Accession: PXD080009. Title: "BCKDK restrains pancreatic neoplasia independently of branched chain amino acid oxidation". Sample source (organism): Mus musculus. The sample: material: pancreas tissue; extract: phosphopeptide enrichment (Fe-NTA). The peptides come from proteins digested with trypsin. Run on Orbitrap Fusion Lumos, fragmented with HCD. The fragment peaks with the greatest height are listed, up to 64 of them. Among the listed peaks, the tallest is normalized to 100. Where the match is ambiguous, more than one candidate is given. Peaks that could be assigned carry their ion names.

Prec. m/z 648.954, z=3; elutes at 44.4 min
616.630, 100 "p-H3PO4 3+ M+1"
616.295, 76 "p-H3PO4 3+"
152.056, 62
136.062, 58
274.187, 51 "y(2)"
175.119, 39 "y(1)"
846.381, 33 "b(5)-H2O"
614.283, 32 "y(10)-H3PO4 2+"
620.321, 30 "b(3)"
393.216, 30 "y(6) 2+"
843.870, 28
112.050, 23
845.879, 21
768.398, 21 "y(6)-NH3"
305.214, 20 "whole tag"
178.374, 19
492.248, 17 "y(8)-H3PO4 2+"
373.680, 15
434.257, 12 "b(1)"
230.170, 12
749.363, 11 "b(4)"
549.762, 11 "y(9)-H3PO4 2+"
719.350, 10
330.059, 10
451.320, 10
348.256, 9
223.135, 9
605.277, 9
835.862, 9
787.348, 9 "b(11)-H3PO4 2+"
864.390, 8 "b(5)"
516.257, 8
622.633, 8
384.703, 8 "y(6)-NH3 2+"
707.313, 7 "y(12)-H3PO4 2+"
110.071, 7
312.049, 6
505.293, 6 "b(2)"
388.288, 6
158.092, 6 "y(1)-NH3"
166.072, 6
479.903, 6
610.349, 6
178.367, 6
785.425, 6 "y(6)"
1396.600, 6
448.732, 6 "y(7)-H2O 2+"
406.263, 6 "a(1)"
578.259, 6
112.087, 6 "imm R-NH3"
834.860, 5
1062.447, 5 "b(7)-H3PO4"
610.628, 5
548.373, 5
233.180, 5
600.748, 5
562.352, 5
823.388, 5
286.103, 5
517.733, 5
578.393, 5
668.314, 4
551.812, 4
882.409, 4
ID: [TMTpro]-EADEDS[Phospho]EPEREVR - high, 99%
Mods: a TMTpro tag on the N-terminus and phosphorylation on S6; Molecular formula: C69[13C]7H123N20[15N]2O35P; Theoretical neutral mass: 1943.8434 Da; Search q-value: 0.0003; Protein match: Ubiquitin carboxyl-terminal hydrolase 39 (Usp39, Q3TIX9); Residues: 76-88; Measured neutral mass: 1943.840 Da